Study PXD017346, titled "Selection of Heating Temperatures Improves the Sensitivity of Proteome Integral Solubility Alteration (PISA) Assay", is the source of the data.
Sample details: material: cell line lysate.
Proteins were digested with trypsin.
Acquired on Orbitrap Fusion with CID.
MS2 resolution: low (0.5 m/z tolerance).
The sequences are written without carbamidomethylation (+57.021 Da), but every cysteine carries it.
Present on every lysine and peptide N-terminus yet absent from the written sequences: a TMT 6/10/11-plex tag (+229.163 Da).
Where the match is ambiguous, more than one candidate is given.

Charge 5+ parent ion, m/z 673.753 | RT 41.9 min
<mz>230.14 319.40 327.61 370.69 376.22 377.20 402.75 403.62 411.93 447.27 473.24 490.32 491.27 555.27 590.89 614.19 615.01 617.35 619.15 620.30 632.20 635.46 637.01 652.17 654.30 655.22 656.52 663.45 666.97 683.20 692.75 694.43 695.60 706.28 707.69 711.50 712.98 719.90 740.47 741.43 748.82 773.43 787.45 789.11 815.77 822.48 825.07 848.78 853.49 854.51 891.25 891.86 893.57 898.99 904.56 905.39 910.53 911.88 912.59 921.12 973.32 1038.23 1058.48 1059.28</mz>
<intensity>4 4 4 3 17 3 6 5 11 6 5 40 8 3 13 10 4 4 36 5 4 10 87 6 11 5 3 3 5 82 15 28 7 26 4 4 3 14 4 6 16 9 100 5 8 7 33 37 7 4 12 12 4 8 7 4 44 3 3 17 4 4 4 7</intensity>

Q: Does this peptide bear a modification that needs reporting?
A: No.

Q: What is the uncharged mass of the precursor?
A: 3363.729 Da, the result of (m/z minus 1.00728) times 5.

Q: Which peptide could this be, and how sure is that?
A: {"STHVPVGEDQVQHMELVQDLAQGFNK": 0.99}

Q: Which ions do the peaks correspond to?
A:
327.61,b4++
376.22,y1
377.20,y1 isotope
411.93,y5++
473.24,y2-NH3
490.32,y2
491.27,y2 isotope
555.27,b3
635.46,b15+++
654.30,b4
655.22,b4 isotope
694.43,y4
695.60,y4 isotope
706.28,b17+++
748.82,b18+++
787.45,b19+++
825.07,b20+++
848.78,b21+++
891.25,b22+++
893.57,y6
910.53,b23+++
921.12,y14-H2O++
1058.48,b17++